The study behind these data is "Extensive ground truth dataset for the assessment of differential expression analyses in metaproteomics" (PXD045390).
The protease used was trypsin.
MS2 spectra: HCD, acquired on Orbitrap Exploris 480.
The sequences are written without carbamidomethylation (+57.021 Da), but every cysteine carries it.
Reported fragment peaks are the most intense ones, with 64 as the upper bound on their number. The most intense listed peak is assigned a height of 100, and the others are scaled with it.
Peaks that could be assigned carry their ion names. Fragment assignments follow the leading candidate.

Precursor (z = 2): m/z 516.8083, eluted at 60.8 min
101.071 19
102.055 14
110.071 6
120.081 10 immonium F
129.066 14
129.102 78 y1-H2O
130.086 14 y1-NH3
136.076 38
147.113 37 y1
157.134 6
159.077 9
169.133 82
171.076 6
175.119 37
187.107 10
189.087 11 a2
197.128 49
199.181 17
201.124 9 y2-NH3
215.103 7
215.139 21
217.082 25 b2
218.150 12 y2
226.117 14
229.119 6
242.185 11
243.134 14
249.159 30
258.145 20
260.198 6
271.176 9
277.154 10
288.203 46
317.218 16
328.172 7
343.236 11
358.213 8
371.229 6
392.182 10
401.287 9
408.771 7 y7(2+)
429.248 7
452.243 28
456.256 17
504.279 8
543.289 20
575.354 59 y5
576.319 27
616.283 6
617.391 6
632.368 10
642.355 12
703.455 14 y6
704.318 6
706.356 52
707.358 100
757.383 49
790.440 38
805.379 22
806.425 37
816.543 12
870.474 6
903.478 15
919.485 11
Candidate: TDLKPFLAK
Estimated confidence: almost certain
Competing matches: -
Modified residues: none
Molecular formula: C49H81N11O13
Mass error: +0.5 ppm
Matched intensity: 21%
Precursor neutral mass: 1031.602 Da
Order not shown by the fragments: T1-D2, P5-L7